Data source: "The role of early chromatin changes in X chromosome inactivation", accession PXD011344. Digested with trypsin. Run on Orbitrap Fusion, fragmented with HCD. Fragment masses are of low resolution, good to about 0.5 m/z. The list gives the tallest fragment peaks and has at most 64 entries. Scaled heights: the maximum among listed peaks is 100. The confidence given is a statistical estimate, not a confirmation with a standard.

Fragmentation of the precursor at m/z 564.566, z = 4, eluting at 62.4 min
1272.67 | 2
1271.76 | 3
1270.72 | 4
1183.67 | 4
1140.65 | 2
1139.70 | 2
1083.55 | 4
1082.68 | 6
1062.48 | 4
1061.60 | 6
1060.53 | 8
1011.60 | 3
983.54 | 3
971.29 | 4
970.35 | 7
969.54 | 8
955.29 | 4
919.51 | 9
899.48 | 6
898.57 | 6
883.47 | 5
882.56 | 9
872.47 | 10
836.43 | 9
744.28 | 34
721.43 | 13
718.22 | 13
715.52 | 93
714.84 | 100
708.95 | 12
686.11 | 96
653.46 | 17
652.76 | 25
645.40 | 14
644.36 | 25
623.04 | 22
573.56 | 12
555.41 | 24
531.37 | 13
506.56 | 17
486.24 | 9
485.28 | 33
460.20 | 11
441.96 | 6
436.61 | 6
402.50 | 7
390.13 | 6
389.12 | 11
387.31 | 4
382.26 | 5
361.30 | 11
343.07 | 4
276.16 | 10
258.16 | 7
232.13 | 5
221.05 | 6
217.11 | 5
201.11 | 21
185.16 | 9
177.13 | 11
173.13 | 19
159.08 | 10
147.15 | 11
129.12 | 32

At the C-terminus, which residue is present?
Lysine, written K.

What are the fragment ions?
147.15 → y1+ +K
276.16 → y2+ +E
389.12 → y3+ +L
573.56 → y5+ +PS
744.28 → y7+ +GN
872.47 → y8+ +K
1060.53 → y10+ +GM
623.04 → y12++ +AL
652.76 → y18+++
686.11 → y19+++ +V
714.84 → y20+++ +S
201.11 → b2+ +LS
882.56 → b8+
441.96 → b8++
1011.60 → b9+ +E
506.56 → b9++
1082.68 → b10+ +A
129.12 → y1-H2O+
258.16 → y2-H2O+
555.41 → y5-H2O+
969.54 → y18-H2O++
173.13 → a2+
983.54 → a9+
883.47 → b8+ M+1
1061.60 → y10+ M+1
1083.55 → b10+ M+1

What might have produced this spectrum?
LSVLRAELEALGMKGNPSLEK
Certainty: confident, 99%

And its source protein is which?
HIRA-interacting protein 3 (Hirip3, Q8BLH7), residues 501 to 521.

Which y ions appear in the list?
y1, y2, y3, y5, y7, y8, y10, y12, y18, y19 and y20.

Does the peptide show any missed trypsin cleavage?
2 found, after R5 and K14.

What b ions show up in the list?
b2, b8, b9 and b10.